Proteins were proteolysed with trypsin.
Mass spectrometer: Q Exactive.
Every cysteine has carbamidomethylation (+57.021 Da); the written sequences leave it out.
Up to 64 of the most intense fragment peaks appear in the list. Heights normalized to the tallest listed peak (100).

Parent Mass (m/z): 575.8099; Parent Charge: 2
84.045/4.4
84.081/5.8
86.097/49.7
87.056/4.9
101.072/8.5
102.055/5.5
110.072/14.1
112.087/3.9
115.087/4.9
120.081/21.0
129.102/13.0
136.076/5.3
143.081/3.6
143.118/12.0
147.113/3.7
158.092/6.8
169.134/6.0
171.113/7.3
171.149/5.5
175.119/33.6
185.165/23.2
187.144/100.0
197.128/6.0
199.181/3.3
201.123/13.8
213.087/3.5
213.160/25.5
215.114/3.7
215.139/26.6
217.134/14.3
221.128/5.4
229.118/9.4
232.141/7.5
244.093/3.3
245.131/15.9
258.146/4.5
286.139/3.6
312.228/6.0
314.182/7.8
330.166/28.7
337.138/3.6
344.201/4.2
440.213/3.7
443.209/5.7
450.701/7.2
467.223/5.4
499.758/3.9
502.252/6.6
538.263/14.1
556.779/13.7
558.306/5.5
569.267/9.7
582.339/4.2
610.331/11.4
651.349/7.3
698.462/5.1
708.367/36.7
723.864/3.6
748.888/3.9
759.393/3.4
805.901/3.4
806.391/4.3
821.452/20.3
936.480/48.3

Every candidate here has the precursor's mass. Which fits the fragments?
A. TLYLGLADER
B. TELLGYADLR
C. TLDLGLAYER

C, which is TLDLGLAYER.

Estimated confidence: 99%
Peak assignments:
mz,ion
84.045,E-H2O immonium
86.097,L/I immonium
102.055,E immonium
112.087,R-NH3 immonium
136.076,Y immonium
143.118,int LG-CO
158.092,y1-NH3+
171.113,int LG
175.119,y1+
187.144,a2+
197.128,b2-H2O+
201.123,int LD-CO
215.139,b2+
229.118,int LD
286.139,int DLG
330.166,b3+
467.223,y3+
538.263,y4+
651.349,y5+
708.367,y6+
821.452,y7+
936.480,y8+